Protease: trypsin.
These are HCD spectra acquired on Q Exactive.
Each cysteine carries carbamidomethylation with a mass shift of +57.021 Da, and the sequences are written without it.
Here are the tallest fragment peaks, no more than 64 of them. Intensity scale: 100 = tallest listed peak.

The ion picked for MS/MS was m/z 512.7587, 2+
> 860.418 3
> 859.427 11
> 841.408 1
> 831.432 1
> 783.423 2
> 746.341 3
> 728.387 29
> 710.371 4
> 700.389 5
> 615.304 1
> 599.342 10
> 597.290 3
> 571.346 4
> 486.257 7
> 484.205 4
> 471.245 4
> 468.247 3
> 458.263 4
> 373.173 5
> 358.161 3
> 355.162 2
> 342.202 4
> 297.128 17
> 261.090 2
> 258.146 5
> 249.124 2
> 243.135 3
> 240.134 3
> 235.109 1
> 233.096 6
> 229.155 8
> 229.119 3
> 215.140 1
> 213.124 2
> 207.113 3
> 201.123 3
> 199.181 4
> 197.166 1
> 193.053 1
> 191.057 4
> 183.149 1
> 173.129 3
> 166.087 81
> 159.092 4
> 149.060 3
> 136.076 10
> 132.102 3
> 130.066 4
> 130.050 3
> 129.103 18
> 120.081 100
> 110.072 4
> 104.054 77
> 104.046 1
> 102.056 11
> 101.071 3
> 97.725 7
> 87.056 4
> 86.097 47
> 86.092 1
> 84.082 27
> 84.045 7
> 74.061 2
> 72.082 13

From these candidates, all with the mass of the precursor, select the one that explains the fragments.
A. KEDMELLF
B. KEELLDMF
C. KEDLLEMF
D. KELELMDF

C; KEDLLEMF.

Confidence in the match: high
Annotated peaks: 166.087 is y1+ +F | 297.128 is y2+ +M | 258.146 is b2+ +KE | 373.173 is b3+ +D | 486.257 is b4+ +L | 599.342 is b5+ +L | 728.387 is b6+ +E | 859.427 is b7+ +M | 240.134 is b2-H2O+ | 355.162 is b3-H2O+ | 468.247 is b4-H2O+ | 710.371 is b6-H2O+ | 841.408 is b7-H2O+ | 458.263 is a4+ | 571.346 is a5+ | 700.389 is a6+ | 831.432 is a7+ | 201.123 is int(DL-CO) | 215.140 is int(LE-CO) | 229.119 is int(DL) | 233.096 is int(EM-CO) | 243.135 is int(LE) | 261.090 is int(EM) | 342.202 is int(DLL) | 358.161 is int(EDL) | 471.245 is int(EDLL) | 84.045 is imm E-H2O | 84.082 is imm K-NH3 | 86.097 is imm L/I | 102.056 is imm E | 104.054 is imm M | 120.081 is imm F